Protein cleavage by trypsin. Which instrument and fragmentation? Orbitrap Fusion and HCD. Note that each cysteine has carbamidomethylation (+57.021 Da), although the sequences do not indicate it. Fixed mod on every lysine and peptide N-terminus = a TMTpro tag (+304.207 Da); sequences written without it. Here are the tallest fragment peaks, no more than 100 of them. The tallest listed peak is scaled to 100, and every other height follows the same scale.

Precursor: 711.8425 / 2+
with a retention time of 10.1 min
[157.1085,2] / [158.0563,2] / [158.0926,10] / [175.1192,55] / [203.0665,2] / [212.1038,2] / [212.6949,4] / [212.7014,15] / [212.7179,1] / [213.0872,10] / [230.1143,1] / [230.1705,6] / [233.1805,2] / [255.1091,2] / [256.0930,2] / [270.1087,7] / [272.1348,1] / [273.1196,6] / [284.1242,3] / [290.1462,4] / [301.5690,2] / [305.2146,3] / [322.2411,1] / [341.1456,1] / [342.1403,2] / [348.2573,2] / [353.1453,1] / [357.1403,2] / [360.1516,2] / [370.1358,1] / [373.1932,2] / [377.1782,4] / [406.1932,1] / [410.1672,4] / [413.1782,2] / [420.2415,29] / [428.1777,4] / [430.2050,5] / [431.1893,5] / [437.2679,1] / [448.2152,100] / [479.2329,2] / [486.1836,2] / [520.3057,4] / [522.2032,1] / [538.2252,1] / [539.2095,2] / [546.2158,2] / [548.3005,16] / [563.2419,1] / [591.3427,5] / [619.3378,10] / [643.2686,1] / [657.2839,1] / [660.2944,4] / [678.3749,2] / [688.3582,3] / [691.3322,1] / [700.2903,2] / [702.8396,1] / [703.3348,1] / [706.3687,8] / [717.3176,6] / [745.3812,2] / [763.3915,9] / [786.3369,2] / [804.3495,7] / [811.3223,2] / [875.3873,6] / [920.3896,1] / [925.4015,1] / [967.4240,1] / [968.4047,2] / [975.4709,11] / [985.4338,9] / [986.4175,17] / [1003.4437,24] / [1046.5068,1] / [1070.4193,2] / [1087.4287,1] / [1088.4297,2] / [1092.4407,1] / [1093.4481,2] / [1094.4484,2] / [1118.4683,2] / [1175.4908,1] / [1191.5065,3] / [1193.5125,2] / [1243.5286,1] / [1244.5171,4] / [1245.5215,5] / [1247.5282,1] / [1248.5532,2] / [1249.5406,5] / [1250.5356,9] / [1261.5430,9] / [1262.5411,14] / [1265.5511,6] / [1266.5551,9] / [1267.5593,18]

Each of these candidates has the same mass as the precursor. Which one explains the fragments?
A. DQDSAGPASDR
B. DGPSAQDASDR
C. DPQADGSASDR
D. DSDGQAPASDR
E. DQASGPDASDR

(E)
Matched b and y ions by option: 11 for A, 10 for B, 9 for C, 9 for D and 17 for E.

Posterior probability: 0.99
Fragment assignments: 175.1192 is y1+; 290.1462 is y2+; 377.1782 is y3+; 448.2152 is y4+; 563.2419 is y5+; 660.2944 is y6+; 717.3176 is y7+; 804.3495 is y8+; 875.3873 is y9+; 1003.4437 is y10+; 420.2415 is b1+; 548.3005 is b2+; 619.3378 is b3+; 706.3687 is b4+; 763.3915 is b5+; 975.4709 is b7+; 1046.5068 is b8+; 157.1085 is y1-H2O+; 158.0926 is y1-NH3+; 272.1348 is y2-H2O+; 273.1196 is y2-NH3+; 360.1516 is y3-NH3+; 430.2050 is y4-H2O+; 431.1893 is y4-NH3+; 546.2158 is y5-NH3+; 643.2686 is y6-NH3+; 700.2903 is y7-NH3+; 786.3369 is y8-H2O+; 985.4338 is y10-H2O+; 986.4175 is y10-NH3+; 688.3582 is b4-H2O+; 745.3812 is b5-H2O+; 520.3057 is a2+; 591.3427 is a3+; 678.3749 is a4+; 702.8396 is precursor-H2O++; 703.3348 is precursor-NH3++; 203.0665 is internal-SD; 213.0872 is internal-PD; 270.1087 is internal-GPD; 284.1242 is internal-PDA; 341.1456 is internal-GPDA; 357.1403 is internal-SGPD; 486.1836 is internal-PDASD; 305.2146 is tag ion